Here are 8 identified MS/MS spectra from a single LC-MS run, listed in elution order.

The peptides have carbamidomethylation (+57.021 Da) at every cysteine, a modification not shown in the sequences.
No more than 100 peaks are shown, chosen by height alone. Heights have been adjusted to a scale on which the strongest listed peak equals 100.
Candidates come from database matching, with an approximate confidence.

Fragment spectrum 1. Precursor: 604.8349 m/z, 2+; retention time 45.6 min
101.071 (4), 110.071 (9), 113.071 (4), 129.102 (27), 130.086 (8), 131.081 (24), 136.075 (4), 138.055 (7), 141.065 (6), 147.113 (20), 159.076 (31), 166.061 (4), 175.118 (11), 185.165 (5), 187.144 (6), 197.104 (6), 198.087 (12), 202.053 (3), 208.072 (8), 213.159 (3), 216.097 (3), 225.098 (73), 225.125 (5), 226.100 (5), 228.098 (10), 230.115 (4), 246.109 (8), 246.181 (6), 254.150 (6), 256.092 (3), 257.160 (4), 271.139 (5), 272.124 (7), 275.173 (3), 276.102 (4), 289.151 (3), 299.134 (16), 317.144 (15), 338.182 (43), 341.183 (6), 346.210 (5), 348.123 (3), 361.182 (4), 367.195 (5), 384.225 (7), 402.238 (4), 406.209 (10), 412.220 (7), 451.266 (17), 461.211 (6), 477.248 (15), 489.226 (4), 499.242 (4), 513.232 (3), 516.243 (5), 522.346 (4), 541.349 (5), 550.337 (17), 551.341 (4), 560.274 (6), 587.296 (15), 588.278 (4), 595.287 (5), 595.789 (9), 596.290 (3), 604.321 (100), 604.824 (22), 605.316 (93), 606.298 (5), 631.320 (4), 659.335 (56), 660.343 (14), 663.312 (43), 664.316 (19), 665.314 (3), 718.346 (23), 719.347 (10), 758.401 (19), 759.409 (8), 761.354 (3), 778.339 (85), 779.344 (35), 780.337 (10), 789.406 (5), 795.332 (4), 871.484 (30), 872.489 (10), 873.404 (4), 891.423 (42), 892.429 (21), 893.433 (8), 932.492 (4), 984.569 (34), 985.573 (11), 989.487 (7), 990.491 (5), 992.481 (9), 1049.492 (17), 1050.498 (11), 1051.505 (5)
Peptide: SHLLVPSEAQK
Posterior probability: 99%
Identified fragments: 101.071 [imm Q] | 110.071 [imm H] | 129.102 [y1-H2O] | 130.086 [y1-NH3] | 147.113 [y1] | 197.104 [a2] | 225.098 [b2] | 226.100 [b2 isotope] | 257.160 [y2-H2O] | 275.173 [y2] | 338.182 [b3] | 346.210 [y3] | 451.266 [b4] | 513.232 [int PSEAQ] | 550.337 [b5] | 551.341 [b5 isotope] | 659.335 [y6] | 660.343 [y6 isotope] | 758.401 [y7] | 759.409 [y7 isotope] | 871.484 [y8] | 872.489 [y8 isotope] | 984.569 [y9] | 985.573 [y9 isotope]
Probably co-isolated: ASGTLDGEACVK, charge 2, m/z 604.28; its peaks: 159.076 [b2] | 216.097 [b3] | 246.181 [y2] | 317.144 [b4] | 406.209 [y3] | 477.248 [y4] | 663.312 [y6] | 778.339 [y7] | 891.423 [y8] | 1049.492 [y10]

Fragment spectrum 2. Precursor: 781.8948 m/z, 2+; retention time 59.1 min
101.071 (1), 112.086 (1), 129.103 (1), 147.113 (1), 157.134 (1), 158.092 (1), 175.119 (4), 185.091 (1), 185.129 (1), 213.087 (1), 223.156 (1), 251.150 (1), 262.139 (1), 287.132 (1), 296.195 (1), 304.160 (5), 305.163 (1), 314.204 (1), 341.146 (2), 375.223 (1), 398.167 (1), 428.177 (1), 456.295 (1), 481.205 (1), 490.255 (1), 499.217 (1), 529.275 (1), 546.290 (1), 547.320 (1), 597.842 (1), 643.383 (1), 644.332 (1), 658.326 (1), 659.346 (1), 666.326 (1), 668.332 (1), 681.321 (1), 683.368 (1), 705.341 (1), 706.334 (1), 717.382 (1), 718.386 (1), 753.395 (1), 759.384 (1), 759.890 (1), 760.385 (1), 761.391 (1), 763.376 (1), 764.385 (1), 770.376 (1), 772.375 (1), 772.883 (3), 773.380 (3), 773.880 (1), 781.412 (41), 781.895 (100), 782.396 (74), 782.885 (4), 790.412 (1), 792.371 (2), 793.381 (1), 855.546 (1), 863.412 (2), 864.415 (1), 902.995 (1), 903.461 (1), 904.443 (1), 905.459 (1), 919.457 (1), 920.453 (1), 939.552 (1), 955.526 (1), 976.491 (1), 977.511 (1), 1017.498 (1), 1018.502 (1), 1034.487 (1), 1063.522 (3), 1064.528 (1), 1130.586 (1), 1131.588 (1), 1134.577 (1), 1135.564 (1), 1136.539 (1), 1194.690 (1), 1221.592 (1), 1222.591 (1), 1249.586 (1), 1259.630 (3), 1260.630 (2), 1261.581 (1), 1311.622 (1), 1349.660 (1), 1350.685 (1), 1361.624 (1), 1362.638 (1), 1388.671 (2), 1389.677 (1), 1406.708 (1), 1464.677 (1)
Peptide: IATSRDEMILEER
Posterior probability: 99%
Identified fragments: 112.086 [imm R-NH3] | 157.134 [a2] | 158.092 [y1-NH3] | 175.119 [y1] | 185.129 [b2] | 287.132 [y2-NH3] | 304.160 [y2] | 305.163 [y2 isotope] | 546.290 [y4] | 644.332 [b6] | 681.321 [y11-NH3^2+] | 772.883 [precursor-H2O^2+] | 773.380 [precursor-H2O^2+ isotope] | 773.880 [precursor-H2O^2+ 2nd isotope] | 781.895 [precursor^2+] | 782.396 [precursor^2+ isotope] | 790.412 [y6] | 919.457 [y7] | 920.453 [y7 isotope] | 1017.498 [b9] | 1018.502 [b9 isotope] | 1034.487 [y8] | 1130.586 [b10] | 1131.588 [b10 isotope] | 1259.630 [b11] | 1260.630 [b11 isotope] | 1361.624 [y11-NH3] | 1362.638 [y11-NH3 isotope] | 1388.671 [b12] | 1389.677 [b12 isotope]

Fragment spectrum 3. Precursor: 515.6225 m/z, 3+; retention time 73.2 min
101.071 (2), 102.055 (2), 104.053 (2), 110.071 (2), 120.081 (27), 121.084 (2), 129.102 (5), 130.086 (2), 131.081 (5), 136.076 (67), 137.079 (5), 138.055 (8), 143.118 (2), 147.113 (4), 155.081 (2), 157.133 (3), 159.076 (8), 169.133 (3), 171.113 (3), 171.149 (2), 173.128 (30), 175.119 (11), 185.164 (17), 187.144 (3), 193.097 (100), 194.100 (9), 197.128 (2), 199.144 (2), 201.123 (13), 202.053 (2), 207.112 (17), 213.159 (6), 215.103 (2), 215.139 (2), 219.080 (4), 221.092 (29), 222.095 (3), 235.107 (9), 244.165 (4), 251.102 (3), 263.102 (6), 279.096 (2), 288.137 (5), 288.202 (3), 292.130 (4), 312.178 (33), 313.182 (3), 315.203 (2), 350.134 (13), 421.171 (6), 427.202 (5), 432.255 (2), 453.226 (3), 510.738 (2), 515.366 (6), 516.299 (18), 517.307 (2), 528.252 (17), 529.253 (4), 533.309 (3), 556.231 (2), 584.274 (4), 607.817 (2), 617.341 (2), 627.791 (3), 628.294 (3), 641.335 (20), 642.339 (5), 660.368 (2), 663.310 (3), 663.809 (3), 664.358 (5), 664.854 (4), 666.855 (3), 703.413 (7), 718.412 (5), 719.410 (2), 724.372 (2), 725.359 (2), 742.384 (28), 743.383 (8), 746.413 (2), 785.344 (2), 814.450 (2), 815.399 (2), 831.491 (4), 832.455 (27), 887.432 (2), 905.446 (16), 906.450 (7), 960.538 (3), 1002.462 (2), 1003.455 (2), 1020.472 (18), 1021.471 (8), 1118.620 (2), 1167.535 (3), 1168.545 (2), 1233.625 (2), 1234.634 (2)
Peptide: IVVDGTELTNDLKK
Posterior probability: 90%
Identified fragments: 102.055 [imm E] | 129.102 [y1-H2O] | 130.086 [y1-NH3] | 147.113 [y1] | 185.164 [a2] | 213.159 [b2] | 666.855 [y12^2+] | 718.412 [y6] | 719.410 [y6 isotope] | 831.491 [y7] | 960.538 [y8] | 1118.620 [y10] | 1233.625 [y11] | 1234.634 [y11 isotope]
Probably co-isolated: GYASFDYTLTDHR, charge 3, m/z 515.90; its peaks: 175.119 [y1] | 221.092 [b2] | 292.130 [b3] | 312.178 [y2] | 427.202 [y3] | 528.252 [y4] | 641.335 [y5] | 742.384 [y6] | 905.446 [y7] | 1020.472 [y8]

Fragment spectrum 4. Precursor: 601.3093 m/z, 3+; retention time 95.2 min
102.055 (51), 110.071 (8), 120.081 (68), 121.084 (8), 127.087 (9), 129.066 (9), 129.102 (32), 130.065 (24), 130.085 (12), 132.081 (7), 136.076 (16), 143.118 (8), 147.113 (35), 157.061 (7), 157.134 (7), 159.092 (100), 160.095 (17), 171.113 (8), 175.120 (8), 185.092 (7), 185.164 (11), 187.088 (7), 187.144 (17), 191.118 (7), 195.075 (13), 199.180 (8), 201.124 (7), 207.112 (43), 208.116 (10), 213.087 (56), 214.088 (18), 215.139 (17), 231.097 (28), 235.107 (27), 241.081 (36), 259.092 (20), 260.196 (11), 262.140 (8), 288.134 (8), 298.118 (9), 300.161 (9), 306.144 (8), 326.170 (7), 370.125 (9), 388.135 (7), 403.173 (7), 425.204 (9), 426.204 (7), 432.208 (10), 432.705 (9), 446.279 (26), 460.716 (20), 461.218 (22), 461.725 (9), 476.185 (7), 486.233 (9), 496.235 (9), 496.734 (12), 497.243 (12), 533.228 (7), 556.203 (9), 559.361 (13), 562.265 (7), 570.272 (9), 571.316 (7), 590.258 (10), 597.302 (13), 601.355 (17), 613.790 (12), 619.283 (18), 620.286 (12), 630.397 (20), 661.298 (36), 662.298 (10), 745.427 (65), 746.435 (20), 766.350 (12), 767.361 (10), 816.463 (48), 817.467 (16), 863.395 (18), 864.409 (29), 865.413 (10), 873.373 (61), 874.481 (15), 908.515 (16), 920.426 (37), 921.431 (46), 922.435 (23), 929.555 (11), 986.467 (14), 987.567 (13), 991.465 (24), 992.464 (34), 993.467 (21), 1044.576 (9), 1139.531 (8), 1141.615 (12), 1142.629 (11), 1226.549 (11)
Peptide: GKAEM(ox)GAPDLADAIWLK
Posterior probability: 99%
Identified fragments: 102.055 [imm E] | 120.081 [b3-H2O^2+] | 129.102 [y1-H2O] | 130.085 [y1-NH3] | 147.113 [y1] | 159.092 [imm W] | 160.095 [imm W isotope] | 185.092 [b4-NH3^2+] | 260.196 [y2] | 326.170 [int PDL] | 446.279 [y3] | 486.233 [int DAIW] | 559.361 [y4] | 571.316 [y10^2+] | 590.258 [b6] | 597.302 [b7-CH4SO] | 630.397 [y5] | 661.298 [b7] | 662.298 [b7 isotope] | 745.427 [y6] | 746.435 [y6 isotope] | 816.463 [y7] | 817.467 [y7 isotope] | 873.373 [b9] | 929.555 [y8] | 986.467 [b10] | 1044.576 [y9] | 1141.615 [y10] | 1226.549 [b13-NH3]
Probably co-isolated: EEEWSFAGPFGHYDK, charge 3, m/z 600.26; its peaks: 259.092 [b2] | 262.140 [y2] | 388.135 [b3] | 425.204 [y3] | 562.265 [y4] | 619.283 [y5] | 766.350 [y6] | 920.426 [y8] | 991.465 [y9]

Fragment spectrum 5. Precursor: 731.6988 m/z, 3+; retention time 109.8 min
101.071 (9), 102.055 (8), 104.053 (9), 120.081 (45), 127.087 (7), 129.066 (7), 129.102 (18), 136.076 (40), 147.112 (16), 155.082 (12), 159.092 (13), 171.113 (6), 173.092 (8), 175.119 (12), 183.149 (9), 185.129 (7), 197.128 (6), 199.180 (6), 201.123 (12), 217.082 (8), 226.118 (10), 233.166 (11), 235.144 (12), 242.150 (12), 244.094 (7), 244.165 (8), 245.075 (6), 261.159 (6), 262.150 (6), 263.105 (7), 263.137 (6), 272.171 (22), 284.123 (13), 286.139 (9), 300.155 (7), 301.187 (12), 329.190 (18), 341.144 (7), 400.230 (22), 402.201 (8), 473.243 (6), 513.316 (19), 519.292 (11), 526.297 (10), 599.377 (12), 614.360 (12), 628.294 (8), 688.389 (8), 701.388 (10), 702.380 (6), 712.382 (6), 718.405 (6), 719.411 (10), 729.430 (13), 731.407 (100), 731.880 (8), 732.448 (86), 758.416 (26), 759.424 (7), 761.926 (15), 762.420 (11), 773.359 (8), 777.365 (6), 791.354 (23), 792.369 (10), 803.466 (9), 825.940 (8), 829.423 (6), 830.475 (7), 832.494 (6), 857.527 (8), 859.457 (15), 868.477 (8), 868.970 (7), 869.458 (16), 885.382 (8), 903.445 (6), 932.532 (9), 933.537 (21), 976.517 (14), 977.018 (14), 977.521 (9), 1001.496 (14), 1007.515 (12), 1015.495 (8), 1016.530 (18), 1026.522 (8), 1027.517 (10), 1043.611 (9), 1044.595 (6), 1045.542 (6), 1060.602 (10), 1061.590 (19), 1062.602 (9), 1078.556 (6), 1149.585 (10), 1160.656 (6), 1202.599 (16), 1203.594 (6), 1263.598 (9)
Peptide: IGDPSGTYPIFDATGSTIAPGR
Posterior probability: 99%
Identified fragments: 120.081 [imm F] | 136.076 [imm Y] | 171.113 [b2] | 175.119 [y1] | 226.118 [int APG] | 286.139 [b3] | 329.190 [y3] | 400.230 [y4] | 473.243 [int PIFD] | 513.316 [y5] | 614.360 [y6] | 628.294 [b7] | 701.388 [y7] | 758.416 [y8] | 759.424 [y8 isotope] | 773.359 [b8-H2O] | 791.354 [b8] | 859.457 [y9] | 1001.496 [b10] | 1027.517 [y11-H2O] | 1045.542 [y11] | 1263.598 [b12]
Probably co-isolated: GAISENVFFNASVKPLPGFAK, charge 3, m/z 731.73; its peaks: 129.066 [b2] | 147.112 [y1] | 242.150 [b3] | 519.292 [y5] | 729.430 [y7] | 857.527 [y8]

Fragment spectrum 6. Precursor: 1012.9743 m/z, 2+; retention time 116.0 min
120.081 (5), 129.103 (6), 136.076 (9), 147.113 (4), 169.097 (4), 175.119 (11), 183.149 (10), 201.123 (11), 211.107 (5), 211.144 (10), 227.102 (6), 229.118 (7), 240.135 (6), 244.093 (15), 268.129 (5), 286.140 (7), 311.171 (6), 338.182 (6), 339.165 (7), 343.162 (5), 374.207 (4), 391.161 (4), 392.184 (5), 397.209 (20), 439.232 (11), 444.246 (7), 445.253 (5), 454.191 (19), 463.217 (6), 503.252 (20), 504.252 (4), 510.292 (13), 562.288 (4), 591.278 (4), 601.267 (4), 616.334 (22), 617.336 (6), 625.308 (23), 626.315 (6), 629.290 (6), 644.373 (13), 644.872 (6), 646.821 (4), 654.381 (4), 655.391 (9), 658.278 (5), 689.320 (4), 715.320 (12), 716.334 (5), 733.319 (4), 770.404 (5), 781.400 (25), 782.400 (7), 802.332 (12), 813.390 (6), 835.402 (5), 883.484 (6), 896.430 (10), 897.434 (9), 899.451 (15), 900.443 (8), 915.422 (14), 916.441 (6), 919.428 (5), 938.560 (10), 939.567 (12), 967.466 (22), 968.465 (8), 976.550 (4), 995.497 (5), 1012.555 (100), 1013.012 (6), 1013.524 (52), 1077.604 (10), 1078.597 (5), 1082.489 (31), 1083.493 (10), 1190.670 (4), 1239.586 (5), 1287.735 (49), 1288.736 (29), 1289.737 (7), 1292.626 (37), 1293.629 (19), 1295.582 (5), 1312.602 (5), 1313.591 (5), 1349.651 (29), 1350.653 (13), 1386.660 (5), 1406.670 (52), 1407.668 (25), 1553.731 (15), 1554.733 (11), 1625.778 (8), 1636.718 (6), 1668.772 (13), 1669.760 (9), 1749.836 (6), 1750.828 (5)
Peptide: EVGADFGGPIDADGVWTYR
Posterior probability: 99%
Identified fragments: 120.081 [imm F] | 136.076 [imm Y] | 175.119 [y1] | 183.149 [int PI-CO] | 201.123 [a2] | 211.107 [b2-H2O] | 211.144 [int PI] | 229.118 [b2] | 244.093 [int GAD] | 268.129 [b3-H2O] | 286.140 [b3] | 338.182 [y2] | 339.165 [b4-H2O] | 343.162 [int VGAD] | 391.161 [int GADF] | 397.209 [int PIDA] | 439.232 [y3] | 454.191 [b5-H2O] | 601.267 [b6-H2O] | 625.308 [y4] | 626.315 [y4 isotope] | 646.821 [y11^2+] | 658.278 [b7-H2O] | 733.319 [b8] | 781.400 [y6] | 782.400 [y6 isotope] | 896.430 [y7] | 897.434 [y7 isotope] | 967.466 [y8] | 968.465 [y8 isotope] | 1082.489 [y9] | 1083.493 [y9 isotope] | 1292.626 [y11] | 1293.629 [y11 isotope] | 1349.651 [y12] | 1350.653 [y12 isotope] | 1406.670 [y13] | 1407.668 [y13 isotope] | 1553.731 [y14] | 1554.733 [y14 isotope] | 1668.772 [y15]
Probably co-isolated: LDYAVCLPDKCTAEIPLTDAMIASLKK, charge 3, m/z 1012.85; its peaks: 147.113 [y1] | 392.184 [b3] | 463.217 [b4] | 562.288 [b5] | 835.402 [b7] | 976.550 [y9] | 1077.604 [y10] | 1287.735 [y12]

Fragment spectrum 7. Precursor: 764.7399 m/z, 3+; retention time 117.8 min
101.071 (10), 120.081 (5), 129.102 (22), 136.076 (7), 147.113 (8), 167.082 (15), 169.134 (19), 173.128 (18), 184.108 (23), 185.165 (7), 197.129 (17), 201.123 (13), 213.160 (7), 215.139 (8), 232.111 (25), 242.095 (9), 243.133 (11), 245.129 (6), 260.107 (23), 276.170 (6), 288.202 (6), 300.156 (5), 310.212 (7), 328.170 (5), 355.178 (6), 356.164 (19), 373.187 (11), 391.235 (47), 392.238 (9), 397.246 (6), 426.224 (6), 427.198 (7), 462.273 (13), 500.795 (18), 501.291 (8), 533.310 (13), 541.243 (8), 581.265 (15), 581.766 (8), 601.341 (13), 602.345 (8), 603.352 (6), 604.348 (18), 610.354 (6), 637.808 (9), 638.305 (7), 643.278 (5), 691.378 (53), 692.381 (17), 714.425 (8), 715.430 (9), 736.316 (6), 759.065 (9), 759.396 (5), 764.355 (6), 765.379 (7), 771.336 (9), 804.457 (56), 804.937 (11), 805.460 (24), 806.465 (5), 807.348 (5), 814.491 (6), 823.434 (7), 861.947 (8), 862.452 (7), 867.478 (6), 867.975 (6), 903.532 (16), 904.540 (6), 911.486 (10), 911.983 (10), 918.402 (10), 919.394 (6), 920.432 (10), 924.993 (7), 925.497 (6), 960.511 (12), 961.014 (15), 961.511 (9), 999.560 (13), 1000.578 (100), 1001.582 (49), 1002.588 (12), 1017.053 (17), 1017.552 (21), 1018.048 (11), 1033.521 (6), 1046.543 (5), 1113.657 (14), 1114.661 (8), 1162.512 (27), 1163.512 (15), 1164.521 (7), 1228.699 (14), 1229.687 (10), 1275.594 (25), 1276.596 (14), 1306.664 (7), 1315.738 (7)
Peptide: QMLADTEFKDLPVLSAAAPFK
Posterior probability: 99%
Identified fragments: 101.071 [a1] | 120.081 [imm F] | 129.102 [y1-H2O] | 147.113 [y1] | 169.134 [int PV-CO] | 173.128 [int LS-CO] | 185.165 [int VL-CO] | 197.129 [int PV] | 201.123 [int LS] | 213.160 [int VL] | 232.111 [a2] | 242.095 [b2-H2O] | 245.129 [int PF] | 260.107 [b2] | 276.170 [y2-H2O] | 300.156 [int LAD] | 310.212 [int LPV] | 355.178 [b3-H2O] | 356.164 [b3-NH3] | 373.187 [b3] | 391.235 [y3] | 392.238 [y3 isotope] | 397.246 [int PVLS] | 427.198 [b4-NH3] | 462.273 [y4] | 500.795 [y10^2+] | 533.310 [y5] | 541.243 [b5-H2O] | 581.265 [b10-H2O^2+] | 581.766 [b10-H2O^2+ isotope] | 604.348 [y6] | 637.808 [b11-H2O^2+] | 638.305 [b11-H2O^2+ isotope] | 643.278 [b6-NH3] | 691.378 [y7] | 692.381 [y7 isotope] | 759.065 [precursor-NH3^3+] | 759.396 [precursor-NH3^3+ isotope] | 771.336 [b7-H2O] | 804.457 [y8] | 805.460 [y8 isotope] | 806.465 [y8 2nd isotope] | 867.478 [y16^2+] | 867.975 [y16^2+ isotope] | 903.532 [y9] | 904.540 [y9 isotope] | 918.402 [b8-H2O] | 924.993 [y17^2+] | 925.497 [y17^2+ isotope] | 960.511 [y18^2+] | 961.014 [y18^2+ isotope] | 961.511 [y18^2+ 2nd isotope] | 1000.578 [y10] | 1001.582 [y10 isotope] | 1002.588 [y10 2nd isotope] | 1017.053 [y19^2+] | 1017.552 [y19^2+ isotope] | 1018.048 [y19^2+ 2nd isotope] | 1162.512 [b10-NH3] | 1163.512 [b10-NH3 isotope] | 1164.521 [b10-NH3 2nd isotope] | 1228.699 [y12] | 1275.594 [b11-NH3] | 1276.596 [b11-NH3 isotope]

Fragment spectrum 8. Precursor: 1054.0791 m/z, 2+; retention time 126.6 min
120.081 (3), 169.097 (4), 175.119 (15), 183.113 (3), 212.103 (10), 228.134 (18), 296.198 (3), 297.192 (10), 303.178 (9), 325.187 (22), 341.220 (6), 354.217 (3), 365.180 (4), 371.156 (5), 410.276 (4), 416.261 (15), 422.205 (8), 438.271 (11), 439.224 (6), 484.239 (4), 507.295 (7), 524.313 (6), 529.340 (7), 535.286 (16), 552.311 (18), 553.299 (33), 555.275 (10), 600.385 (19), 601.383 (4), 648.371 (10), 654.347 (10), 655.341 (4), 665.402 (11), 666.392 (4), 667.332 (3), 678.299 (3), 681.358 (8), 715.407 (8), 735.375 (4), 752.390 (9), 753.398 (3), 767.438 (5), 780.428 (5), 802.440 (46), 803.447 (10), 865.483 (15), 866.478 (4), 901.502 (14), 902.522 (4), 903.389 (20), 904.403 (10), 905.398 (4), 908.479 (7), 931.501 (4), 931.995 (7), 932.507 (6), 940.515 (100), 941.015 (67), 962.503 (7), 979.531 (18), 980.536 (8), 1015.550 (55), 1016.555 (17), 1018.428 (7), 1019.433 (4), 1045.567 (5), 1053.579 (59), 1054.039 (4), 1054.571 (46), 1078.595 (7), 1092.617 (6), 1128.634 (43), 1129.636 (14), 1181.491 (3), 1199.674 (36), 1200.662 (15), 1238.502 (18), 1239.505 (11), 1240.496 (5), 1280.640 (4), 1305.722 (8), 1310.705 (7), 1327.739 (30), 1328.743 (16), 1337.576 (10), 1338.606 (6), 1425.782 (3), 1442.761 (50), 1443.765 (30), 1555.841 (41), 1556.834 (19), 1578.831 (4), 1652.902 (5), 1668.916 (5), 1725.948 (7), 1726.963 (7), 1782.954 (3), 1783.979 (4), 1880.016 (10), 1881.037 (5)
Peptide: LNPGGLLDQAINVSDALLQR
Posterior probability: 99%
Identified fragments: 175.119 [y1] | 212.103 [int NP] | 228.134 [b2] | 297.192 [a3] | 303.178 [y2] | 325.187 [b3] | 341.220 [int GGLL] | 365.180 [b4-NH3] | 416.261 [y3] | 422.205 [b5-NH3] | 438.271 [int PGGLL] | 439.224 [b5] | 529.340 [y4] | 535.286 [b6-NH3] | 552.311 [b6] | 553.299 [int PGGLLD] | 600.385 [y5] | 601.383 [y5 isotope] | 648.371 [b7-NH3] | 665.402 [b7] | 715.407 [y6] | 780.428 [b8] | 802.440 [y7] | 803.447 [y7 isotope] | 901.502 [y8] | 908.479 [b9] | 931.501 [y18-H2O^2+] | 931.995 [y18-NH3^2+] | 940.515 [y18^2+] | 941.015 [y18^2+ isotope] | 962.503 [b10-NH3] | 979.531 [b10] | 980.536 [b10 isotope] | 1015.550 [y9] | 1016.555 [y9 isotope] | 1045.567 [precursor-NH3^2+] | 1092.617 [b11] | 1128.634 [y10] | 1129.636 [y10 isotope] | 1199.674 [y11] | 1305.722 [b13] | 1310.705 [y12-NH3] | 1327.739 [y12] | 1328.743 [y12 isotope] | 1442.761 [y13] | 1443.765 [y13 isotope] | 1555.841 [y14] | 1556.834 [y14 isotope] | 1578.831 [b16] | 1668.916 [y15] | 1725.948 [y16] | 1726.963 [y16 isotope] | 1782.954 [y17] | 1880.016 [y18]

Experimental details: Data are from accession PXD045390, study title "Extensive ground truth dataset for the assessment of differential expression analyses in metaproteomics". The protease used was trypsin. Spectra from Orbitrap Exploris 480, fragmentation method HCD.